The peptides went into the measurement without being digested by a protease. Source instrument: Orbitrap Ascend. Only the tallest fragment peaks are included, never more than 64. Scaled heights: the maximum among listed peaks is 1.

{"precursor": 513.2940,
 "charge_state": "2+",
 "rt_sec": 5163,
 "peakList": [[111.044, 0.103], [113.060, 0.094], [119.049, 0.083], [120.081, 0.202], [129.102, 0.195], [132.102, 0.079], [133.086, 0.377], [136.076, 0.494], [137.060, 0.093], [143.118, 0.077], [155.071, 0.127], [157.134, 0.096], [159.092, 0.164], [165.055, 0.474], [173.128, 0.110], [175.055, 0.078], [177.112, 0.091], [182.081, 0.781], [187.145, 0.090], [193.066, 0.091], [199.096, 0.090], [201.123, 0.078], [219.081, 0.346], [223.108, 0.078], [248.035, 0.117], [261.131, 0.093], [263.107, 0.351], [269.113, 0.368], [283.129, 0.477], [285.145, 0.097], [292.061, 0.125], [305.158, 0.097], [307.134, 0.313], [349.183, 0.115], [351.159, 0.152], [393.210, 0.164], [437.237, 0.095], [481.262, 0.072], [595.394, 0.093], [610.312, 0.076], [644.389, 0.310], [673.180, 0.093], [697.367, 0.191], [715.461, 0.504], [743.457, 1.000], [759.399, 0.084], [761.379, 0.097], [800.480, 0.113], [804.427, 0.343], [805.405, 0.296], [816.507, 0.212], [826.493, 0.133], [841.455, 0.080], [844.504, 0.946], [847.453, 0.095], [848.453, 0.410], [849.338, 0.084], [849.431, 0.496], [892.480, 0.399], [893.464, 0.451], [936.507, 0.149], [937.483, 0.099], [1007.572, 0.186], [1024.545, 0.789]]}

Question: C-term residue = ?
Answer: Tyrosine [Y].

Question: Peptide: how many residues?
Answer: 9 residues in total.

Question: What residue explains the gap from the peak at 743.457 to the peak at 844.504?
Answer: A residue mass of 101.048, that of threonine (T), matches the observed gap of 101.047.

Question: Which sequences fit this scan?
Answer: AIRVGFVTY [0.99]

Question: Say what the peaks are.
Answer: imm(F) = 120.081, imm(Y) = 136.076, a2 = 157.134, y1 = 182.081, y2 = 283.129, b6 = 644.389, a7 = 715.461, b7 = 743.457, a8 = 816.507, b8-H2O = 826.493, y7 = 841.455, b8 = 844.504

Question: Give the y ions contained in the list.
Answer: y1, y2 and y7.